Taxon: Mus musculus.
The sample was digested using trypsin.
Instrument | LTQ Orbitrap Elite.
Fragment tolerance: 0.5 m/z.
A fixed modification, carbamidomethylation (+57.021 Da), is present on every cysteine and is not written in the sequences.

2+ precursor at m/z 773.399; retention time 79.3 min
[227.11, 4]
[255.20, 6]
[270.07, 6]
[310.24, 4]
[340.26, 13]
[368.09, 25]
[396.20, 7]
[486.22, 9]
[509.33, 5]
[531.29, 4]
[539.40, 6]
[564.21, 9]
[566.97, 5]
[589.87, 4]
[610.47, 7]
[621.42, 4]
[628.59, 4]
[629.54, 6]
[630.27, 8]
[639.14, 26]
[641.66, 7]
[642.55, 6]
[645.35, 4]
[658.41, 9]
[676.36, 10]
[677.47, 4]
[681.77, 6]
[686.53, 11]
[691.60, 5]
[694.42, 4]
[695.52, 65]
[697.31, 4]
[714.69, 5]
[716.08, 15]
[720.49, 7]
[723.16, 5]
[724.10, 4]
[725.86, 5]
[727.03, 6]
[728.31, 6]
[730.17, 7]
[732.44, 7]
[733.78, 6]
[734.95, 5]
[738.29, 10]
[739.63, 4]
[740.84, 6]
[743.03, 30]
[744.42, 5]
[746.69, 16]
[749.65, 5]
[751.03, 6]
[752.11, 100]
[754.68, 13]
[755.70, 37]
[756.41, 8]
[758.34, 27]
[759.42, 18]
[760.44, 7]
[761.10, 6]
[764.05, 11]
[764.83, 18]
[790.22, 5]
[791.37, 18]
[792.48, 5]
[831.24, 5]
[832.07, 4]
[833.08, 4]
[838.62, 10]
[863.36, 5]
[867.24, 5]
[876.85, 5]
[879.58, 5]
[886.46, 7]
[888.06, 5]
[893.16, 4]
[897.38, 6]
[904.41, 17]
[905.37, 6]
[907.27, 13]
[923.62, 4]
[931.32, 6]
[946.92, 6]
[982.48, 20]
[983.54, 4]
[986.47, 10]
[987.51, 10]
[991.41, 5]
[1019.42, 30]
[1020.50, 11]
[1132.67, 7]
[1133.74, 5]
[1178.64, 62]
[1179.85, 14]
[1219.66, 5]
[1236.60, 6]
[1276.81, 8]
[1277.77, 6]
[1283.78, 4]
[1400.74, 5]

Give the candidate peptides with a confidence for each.
  (carb)-LLGSIDIDHTQYK	fairly confident

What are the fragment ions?
- y2 +YK, 310.24
- y4 +TQ, 539.40
- y5 +H, 676.36
- y6 +D, 791.37
- y7 +I, 904.41
- y8 +D, 1019.42
- y11 +GSI, 1276.81
- y11²⁺, 639.14
- y12²⁺ +L, 695.52
- b11, 1236.60
- y5-H2O, 658.41
- y7-H2O, 886.46
- y12-H2O²⁺, 686.53
- b5-H2O, 509.33
- y5 isotope, 677.47
- y6 isotope, 792.48
- y7 isotope, 905.37
- y8 isotope, 1020.50
- y11 isotope, 1277.77

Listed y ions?
y2, y4, y5, y6, y7, y8, y11 and y12.

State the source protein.
Myosin-2 (Myh2, G3UW82), residues 752 to 764 (shared; other genes: 3).

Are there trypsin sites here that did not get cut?
Zero.

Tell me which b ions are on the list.
b11.